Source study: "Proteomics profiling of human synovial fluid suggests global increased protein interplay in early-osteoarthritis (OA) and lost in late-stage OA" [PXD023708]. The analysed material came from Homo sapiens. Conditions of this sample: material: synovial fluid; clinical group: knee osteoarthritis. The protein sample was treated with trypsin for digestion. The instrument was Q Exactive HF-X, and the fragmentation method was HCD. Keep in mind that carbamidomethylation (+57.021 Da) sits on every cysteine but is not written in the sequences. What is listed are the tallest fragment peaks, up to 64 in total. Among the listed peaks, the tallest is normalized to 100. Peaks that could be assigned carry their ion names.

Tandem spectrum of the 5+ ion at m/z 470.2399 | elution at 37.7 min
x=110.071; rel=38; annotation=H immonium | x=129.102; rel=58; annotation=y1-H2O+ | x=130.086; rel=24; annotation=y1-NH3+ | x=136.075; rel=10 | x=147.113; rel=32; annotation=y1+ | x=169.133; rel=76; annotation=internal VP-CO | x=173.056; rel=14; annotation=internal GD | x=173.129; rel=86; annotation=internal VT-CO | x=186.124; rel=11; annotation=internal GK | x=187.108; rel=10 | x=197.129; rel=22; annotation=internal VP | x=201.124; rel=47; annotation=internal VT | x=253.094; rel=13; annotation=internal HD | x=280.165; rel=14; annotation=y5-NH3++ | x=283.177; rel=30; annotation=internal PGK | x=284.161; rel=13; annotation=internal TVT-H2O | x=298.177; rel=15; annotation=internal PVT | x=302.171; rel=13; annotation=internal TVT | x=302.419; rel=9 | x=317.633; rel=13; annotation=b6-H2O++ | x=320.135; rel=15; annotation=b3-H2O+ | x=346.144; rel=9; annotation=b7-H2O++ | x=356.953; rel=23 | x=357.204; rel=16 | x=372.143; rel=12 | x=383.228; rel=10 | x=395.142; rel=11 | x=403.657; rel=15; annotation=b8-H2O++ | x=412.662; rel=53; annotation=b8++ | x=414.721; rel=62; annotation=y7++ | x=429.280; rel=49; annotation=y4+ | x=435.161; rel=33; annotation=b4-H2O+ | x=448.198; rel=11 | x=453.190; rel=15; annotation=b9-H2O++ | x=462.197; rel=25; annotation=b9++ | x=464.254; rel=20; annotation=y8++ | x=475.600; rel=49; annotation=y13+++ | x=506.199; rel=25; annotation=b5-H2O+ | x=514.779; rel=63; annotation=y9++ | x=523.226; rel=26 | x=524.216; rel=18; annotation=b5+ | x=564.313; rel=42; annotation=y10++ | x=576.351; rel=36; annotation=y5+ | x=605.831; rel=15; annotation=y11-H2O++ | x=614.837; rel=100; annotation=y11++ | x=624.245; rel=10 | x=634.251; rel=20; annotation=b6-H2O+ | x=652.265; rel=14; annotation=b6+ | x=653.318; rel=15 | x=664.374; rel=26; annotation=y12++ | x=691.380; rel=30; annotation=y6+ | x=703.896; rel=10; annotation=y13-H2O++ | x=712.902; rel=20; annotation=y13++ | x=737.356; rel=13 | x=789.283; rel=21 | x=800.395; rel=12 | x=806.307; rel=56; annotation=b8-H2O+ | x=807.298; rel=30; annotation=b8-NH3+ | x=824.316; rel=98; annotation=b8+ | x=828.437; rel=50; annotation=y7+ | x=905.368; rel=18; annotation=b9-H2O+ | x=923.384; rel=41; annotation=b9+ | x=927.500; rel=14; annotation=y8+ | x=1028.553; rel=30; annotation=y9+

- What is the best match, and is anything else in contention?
  EAHDAQGDVPVTVTVHDFPGKK
Reliability: 99%

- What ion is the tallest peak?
  That's y11++ at m/z 614.837, in other words the last 11 residues (TVTVHDFPGKK), charge 2+.

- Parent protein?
  Complement C3 (C3, P01024), residues 45 to 66.

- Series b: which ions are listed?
  b5, b6, b8 and b9.